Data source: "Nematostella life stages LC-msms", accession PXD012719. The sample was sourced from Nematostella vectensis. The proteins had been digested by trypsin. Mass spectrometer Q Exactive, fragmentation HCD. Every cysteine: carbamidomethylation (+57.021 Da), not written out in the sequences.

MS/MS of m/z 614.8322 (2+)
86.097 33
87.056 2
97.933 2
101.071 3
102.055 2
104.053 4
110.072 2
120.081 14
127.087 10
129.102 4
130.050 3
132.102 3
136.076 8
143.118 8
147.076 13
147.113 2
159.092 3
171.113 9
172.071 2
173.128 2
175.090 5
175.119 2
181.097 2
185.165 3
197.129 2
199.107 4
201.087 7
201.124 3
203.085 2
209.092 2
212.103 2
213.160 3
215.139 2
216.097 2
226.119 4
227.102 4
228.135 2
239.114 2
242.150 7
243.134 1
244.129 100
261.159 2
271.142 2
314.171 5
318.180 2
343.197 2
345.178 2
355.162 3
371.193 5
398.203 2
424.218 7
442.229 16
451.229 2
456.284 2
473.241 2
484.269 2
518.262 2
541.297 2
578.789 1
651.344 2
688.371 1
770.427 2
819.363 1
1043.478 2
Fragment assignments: 86.097 is immonium L/I; 101.071 is immonium Q; 102.055 is immonium E; 120.081 is immonium F; 130.050 is y1-NH3+; 143.118 is a2+; 147.076 is y1+; 171.113 is b2+; 181.097 is internal PT-H2O; 197.129 is internal VP; 199.107 is internal PT; 201.087 is internal AE; 215.139 is internal EL-CO; 226.119 is y2-H2O+; 227.102 is y2-NH3+; 242.150 is b3+; 243.134 is internal EL; 244.129 is y2+; 261.159 is internal LF; 314.171 is internal LAE; 318.180 is internal LFG; 343.197 is a4+; 345.178 is y3+; 371.193 is b4+; 424.218 is y4-H2O+; 442.229 is y4+; 541.297 is y5+; 688.371 is b7+
Interpretation: GLAELFGVPTPQ [75%] / GIAELFGVPTPQ [20%]
The I/L forms fit the peaks equally well.
Precursor neutral mass: 1227.650 Da